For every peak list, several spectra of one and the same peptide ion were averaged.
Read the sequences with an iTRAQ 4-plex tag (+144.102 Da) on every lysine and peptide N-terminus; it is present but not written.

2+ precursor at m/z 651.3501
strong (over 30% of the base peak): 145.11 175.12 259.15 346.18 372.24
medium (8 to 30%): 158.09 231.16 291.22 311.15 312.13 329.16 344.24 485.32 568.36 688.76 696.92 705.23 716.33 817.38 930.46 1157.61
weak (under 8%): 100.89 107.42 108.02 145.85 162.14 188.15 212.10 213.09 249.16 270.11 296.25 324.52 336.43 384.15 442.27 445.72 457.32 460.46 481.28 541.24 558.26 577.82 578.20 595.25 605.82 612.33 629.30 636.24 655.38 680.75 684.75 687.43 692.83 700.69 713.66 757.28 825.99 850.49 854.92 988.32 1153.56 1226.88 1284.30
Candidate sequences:
  NILTSAPDGNR (confidence 99%)
Elemental formula: C51[13C]3H92N17[15N]O19; Theoretical neutral mass: 1300.6857 Da; Matched intensity: 67%; Cleavages seen: 8 of 10; Source protein: Alternative NAD(P)H-ubiquinone oxidoreductase C1, chloroplastic/mitochondrial (NDC1, Q8GXR9); Location: 282-292; Taxon: Arabidopsis thaliana; Residues the ladder does not order: P7-D8, G9-N10
Peak identities: 145.11 whole tag | 158.09 y1-17 | 175.12 y1 | 213.09 internal PD | 231.16 a1 | 259.15 b1 | 270.11 internal PDG | 329.16 y3-17 | 344.24 a2 | 346.18 y3 | 372.24 b2 | 384.15 internal PDGN | 457.32 a3 | 485.32 b3 | 541.24 y5-17 | 558.26 y5 | 568.36 b4-18 | 629.30 y6 | 716.33 y7 | 817.38 y8 | 930.46 y9

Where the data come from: Sample source (organism): Arabidopsis thaliana. Tandem mass spectra were obtained by HCD.